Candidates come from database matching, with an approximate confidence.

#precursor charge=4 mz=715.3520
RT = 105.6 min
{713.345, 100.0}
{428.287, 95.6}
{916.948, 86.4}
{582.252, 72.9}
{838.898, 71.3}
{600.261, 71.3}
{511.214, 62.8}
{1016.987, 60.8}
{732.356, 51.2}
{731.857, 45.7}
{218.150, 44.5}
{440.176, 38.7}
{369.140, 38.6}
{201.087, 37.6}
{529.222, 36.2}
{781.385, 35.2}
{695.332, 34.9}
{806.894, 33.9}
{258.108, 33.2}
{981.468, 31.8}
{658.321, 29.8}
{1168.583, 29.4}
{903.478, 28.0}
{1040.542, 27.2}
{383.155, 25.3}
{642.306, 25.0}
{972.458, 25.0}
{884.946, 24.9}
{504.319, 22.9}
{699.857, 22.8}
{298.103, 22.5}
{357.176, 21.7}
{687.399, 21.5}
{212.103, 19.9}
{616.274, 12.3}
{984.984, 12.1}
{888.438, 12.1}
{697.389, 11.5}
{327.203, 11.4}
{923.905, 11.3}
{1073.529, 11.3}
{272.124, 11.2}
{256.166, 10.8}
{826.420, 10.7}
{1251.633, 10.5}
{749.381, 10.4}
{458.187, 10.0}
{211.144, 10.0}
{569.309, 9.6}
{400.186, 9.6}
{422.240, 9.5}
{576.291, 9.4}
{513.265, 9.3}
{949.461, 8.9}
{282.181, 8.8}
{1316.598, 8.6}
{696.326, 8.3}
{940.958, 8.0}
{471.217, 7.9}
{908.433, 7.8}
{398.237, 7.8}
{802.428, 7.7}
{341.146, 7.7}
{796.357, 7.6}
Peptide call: EADAAAALIAEGVDVFM[Oxidation]QHTDSTAPLAK
ID confidence: very high
Theoretical neutral mass: 2857.3804 Da
Share of listed intensity explained: 84%
Backbone bonds with an ion: 20 of 27
Precursor neutral mass: 2857.379 Da
Stretches of unproven order: E1-A2, D3-A5, S22-A24, P25-L26, A27-K28
Matched peaks: 713.345 -> b8+, 428.287 -> y4+, 916.948 -> y17++, 582.252 -> b7-H2O+, 838.898 -> y15++, 600.261 -> b7+, 511.214 -> b6-H2O+, 1016.987 -> y19++, 732.356 -> y13++ 13C, 731.857 -> y13++, 218.150 -> y2+, 440.176 -> b5-H2O+, 369.140 -> b4-H2O+, 201.087 -> b2+, 529.222 -> b6+, 781.385 -> y14++, 695.332 -> b8-H2O+, 258.108 -> int(ADA), 981.468 -> y18++, 658.321 -> y12++, 1168.583 -> y11+, 903.478 -> y9+, 1040.542 -> y10+, 972.458 -> y18-H2O++, 884.946 -> y17-CH4SO++, 699.857 -> y13-CH4SO++, 298.103 -> b3-H2O+, 357.176 -> int(AEGV), 687.399 -> y7+, 984.984 -> y19-CH4SO++, 888.438 -> y16++, 327.203 -> int(AAAL), 1073.529 -> y20++, 272.124 -> int(GVD), 256.166 -> int(AAL), 826.420 -> b9+, 1251.633 -> y12-CH4SO+, 458.187 -> b5+, 211.144 -> int(PL), 576.291 -> y11-NH3++, 282.181 -> int(APL), 908.433 -> y17-NH3++, 802.428 -> y8+

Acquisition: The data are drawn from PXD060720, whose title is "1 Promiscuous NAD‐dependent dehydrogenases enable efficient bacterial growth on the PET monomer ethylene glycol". Sample source (organism): Paracoccus denitrificans SD1. Conditions of this sample: material: cells. The digest was prepared with trypsin. Acquisition: HCD on Orbitrap Exploris 480.